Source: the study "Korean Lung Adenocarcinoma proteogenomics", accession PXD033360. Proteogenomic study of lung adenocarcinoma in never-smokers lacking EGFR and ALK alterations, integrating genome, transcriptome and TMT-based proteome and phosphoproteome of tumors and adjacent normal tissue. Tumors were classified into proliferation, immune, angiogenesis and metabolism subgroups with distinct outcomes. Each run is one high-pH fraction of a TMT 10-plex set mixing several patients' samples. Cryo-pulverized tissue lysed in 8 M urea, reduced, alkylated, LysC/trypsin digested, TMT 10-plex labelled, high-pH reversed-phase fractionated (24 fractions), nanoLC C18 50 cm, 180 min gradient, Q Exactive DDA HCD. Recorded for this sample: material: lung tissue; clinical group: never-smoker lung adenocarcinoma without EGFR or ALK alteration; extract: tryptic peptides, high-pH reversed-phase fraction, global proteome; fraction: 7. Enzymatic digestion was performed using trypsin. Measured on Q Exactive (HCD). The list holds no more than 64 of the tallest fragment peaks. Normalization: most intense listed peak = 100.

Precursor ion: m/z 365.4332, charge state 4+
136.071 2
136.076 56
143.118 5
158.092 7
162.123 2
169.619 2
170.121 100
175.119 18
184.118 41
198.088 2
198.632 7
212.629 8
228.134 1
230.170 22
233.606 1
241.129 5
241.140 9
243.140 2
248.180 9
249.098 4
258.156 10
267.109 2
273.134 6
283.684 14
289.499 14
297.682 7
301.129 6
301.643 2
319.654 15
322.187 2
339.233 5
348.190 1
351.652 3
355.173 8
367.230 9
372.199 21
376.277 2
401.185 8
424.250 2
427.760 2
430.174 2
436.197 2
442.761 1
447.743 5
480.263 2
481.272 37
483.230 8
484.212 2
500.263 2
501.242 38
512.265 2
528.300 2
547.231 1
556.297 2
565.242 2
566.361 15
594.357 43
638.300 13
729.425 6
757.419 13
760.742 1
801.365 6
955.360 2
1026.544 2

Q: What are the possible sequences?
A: {"[+229.1629]-HGGLYHENM[+15.9949]R": "99%"}

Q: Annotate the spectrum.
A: 136.08 = imm. Y, 594.36 = b4+, 184.12 = b1++, 501.24 = y4-CH4SO+, 481.27 = b3+, 230.17 = intact tag, 372.20 = y3-CH4SO+, 175.12 = y1+, 319.65 = y5-CH4SO++, 566.36 = a4+, 638.30 = y5-CH4SO+, 757.42 = b5+, 258.16 = y2-CH4SO+, 241.14 = b3++, 367.23 = b1+, 212.63 = b2++, 158.09 = y1-NH3+, 297.68 = b4++, 301.13 = internal YH, 801.37 = y6-CH4SO+, 729.43 = a5+, 273.13 = internal YH-CO, 447.74 = b6++, 339.23 = a1+, 249.10 = internal HE-H2O, 351.65 = y5++, 424.25 = b2+, 512.27 = b7++, 436.20 = y3+, 565.24 = y4+, 267.11 = internal HE, 430.17 = internal YHE, 547.23 = y4-H2O+, 228.13 = internal GGL

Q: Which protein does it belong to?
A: Complement factor H (CFH, P08603), residues 332 to 341.